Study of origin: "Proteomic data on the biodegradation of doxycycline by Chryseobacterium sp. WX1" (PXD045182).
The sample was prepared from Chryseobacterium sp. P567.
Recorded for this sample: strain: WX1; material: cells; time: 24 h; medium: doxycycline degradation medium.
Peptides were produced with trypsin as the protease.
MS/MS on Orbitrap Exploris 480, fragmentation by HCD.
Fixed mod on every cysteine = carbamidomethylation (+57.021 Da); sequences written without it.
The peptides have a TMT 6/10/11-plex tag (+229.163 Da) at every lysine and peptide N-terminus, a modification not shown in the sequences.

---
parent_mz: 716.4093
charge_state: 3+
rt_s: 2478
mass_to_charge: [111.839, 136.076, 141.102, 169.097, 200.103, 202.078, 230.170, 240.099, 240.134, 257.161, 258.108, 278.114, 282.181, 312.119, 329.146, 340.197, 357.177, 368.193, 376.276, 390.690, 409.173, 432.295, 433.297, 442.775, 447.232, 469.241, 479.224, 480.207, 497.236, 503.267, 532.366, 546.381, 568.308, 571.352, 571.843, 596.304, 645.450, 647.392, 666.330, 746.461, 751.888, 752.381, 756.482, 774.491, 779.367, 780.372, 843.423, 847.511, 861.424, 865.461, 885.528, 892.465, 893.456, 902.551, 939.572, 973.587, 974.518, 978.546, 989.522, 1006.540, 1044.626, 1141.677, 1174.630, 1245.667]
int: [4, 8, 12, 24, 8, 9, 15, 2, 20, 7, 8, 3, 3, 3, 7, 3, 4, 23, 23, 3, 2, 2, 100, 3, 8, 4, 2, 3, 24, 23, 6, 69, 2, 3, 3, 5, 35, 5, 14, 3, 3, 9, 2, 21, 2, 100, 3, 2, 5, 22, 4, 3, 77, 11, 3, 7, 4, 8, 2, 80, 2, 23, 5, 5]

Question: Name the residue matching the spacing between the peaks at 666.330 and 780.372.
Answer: A residue mass of 114.043, that of asparagine (N), matches the observed gap of 114.042.

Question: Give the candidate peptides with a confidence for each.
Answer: TGDYNILPAAQEVLGK
Estimated confidence: 99%

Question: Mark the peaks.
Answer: 136.076 imm Y; 141.102 internal PA-CO; 169.097 internal PA; 200.103 internal AQ; 230.170 whole tag; 240.099 internal QE-H2O; 240.134 internal PAA; 258.108 internal QE; 278.114 internal YN; 282.181 internal LPA; 329.146 internal AQE; 357.177 internal QEV; 368.193 internal PAAQ; 376.276 y1; 433.297 y2; 442.775 y6-H2O++; 497.236 internal PAAQE; 503.267 b3; 546.381 y3; 596.304 internal PAAQEV; 645.450 y4; 666.330 b4; 752.381 a5; 756.482 y5-H2O; 774.491 y5; 780.372 b5; 865.461 a6; 885.528 y6-NH3; 893.456 b6; 902.551 y6; 973.587 y7; 978.546 a7; 989.522 b7-NH3; 1006.540 b7; 1044.626 y8; 1141.677 y9; 1174.630 b9; 1245.667 b10

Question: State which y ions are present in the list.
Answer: y1, y2, y3, y4, y5, y6, y7, y8 and y9.